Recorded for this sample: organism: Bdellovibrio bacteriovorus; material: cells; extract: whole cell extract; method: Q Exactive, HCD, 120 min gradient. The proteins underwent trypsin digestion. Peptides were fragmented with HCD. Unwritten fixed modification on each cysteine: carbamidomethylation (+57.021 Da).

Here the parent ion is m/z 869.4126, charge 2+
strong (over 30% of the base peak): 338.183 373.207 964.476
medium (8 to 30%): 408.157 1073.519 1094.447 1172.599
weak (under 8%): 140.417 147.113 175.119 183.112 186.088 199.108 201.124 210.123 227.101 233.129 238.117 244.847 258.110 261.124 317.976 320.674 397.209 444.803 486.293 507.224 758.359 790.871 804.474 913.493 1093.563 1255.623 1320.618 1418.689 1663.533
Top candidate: GTPYM(ox)VCEGQIIPEK, 90%
Elemental formula: C75H120N18O25S2 | Error: -0.4 ppm | Share of listed intensity explained: 57% | Protein match: ATP-dependent protease La domain protein (lon, Q6ML08) | Position in protein: 104-118 | Observed mass: 1736.811 Da | Order not fixed by the main ion series: G1-M5, E8-I11, P13-E14
Peaks accounted for: 147.113 [y1], 373.207 [y3], 486.293 [y4], 913.493 [y8], 1073.519 [y9], 1172.599 [y10], 1418.689 [y12-CH4SO], 238.117 [b3-H2O], 186.088 [internal-GQ], 199.108 [internal-TP], 227.101 [internal-PE], 233.129 [internal-PY-CO], 261.124 [internal-PY], 408.157 [internal-PYM(ox)], 507.224 [internal-PYM(ox)V]